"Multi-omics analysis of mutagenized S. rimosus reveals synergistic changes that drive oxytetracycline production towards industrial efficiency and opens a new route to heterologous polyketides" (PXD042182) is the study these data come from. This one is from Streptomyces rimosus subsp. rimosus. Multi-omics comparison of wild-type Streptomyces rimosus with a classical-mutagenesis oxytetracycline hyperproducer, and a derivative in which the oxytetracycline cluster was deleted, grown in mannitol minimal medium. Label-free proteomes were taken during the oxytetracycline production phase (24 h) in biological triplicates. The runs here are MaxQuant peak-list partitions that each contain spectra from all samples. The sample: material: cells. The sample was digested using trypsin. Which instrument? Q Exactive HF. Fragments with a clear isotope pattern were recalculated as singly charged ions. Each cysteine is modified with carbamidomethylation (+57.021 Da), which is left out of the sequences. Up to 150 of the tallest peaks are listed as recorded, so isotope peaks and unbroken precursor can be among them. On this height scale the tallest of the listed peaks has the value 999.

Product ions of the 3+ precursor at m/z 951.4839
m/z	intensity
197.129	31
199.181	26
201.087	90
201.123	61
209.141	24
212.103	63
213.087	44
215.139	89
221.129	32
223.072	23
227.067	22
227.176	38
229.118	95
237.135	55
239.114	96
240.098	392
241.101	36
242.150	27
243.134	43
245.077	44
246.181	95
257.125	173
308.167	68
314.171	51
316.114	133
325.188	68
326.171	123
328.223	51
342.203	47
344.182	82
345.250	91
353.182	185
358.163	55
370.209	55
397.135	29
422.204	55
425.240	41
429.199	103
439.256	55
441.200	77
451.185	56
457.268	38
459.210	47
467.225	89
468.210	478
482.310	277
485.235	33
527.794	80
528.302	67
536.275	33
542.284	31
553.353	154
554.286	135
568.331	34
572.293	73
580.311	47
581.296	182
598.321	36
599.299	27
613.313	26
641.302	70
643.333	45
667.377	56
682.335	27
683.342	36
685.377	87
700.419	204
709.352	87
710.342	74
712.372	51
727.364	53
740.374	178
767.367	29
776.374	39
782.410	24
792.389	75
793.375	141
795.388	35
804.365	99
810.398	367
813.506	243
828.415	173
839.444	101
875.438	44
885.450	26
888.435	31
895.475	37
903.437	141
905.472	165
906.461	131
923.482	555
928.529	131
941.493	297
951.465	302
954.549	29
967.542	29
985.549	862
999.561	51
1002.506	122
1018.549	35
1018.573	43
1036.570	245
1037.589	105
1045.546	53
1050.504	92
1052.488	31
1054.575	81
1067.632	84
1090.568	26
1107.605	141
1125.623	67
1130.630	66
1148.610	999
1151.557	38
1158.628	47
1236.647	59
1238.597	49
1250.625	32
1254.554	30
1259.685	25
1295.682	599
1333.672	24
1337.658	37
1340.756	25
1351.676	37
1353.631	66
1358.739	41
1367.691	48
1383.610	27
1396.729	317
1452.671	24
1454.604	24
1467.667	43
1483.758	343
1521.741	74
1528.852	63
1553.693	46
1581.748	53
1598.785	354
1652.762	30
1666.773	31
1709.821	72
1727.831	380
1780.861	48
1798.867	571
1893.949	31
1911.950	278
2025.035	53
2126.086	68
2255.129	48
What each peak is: 246.181 [y2], 345.250 [y3], 482.310 [y4], 700.419 [y6], 813.506 [y7], 928.529 [y8], 985.549 [y9], 1148.610 [y10], 1295.682 [y11], 1396.729 [y12], 1483.758 [y13], 1598.785 [y14], 1727.831 [y15], 1798.867 [y16], 1911.950 [y17], 2025.035 [y18], 2126.086 [y19], 2255.129 [y20], 257.125 [b2], 370.209 [b3], 485.235 [b4], 598.321 [b5], 727.364 [b6], 828.415 [b7], 941.493 [b8], 1054.575 [b9], 1125.623 [b10], 328.223 [y3-NH3], 967.542 [y9-H2O], 1581.748 [y14-NH3], 1709.821 [y15-H2O], 1780.861 [y16-H2O], 1893.949 [y17-H2O], 239.114 [b2-H2O], 240.098 [b2-NH3], 353.182 [b3-NH3], 467.225 [b4-H2O], 468.210 [b4-NH3], 580.311 [b5-H2O], 581.296 [b5-NH3], 709.352 [b6-H2O], 710.342 [b6-NH3], 810.398 [b7-H2O], 923.482 [b8-H2O], 1036.570 [b9-H2O], 1107.605 [b10-H2O], 1236.647 [b11-H2O], 1351.676 [b12-H2O], 197.129 [int(TL-H2O)], 199.181 [int(LL-CO)], 201.087 [int(AE)], 201.123 [int(LD-CO)], 209.141 [int(HV-CO)], 215.139 [int(TL)], 227.067 [int(ED-H2O)], 227.176 [int(LL)], 229.118 [int(LD)], 237.135 [int(HV)], 242.150 [int(QL)], 243.134 [int(LE)], 245.077 [int(ED)], 314.171 [int(LAE)], 316.114 [int(AED)], 326.171 [int(LET-H2O)], 342.203 [int(LDL)], 344.182 [int(LET)], 358.163 [int(DLE)], 429.199 [int(LAED)], 451.185 [int(DSTF)], 457.268 [int(LETL)], 459.210 [int(DLET)], 241.101 [b2-NH3 13C]
Putative IDs:
#1 QQLDLETLLAEDSTFYGDLFAHVVK: 0.99
Modified residues: none; Elemental formula: C130H198N30O42; Theoretical neutral mass: 2851.4280 Da; Precursor mass error: +0.7 ppm; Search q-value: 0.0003; Stretches of unproven order: F20-A21, V24-K25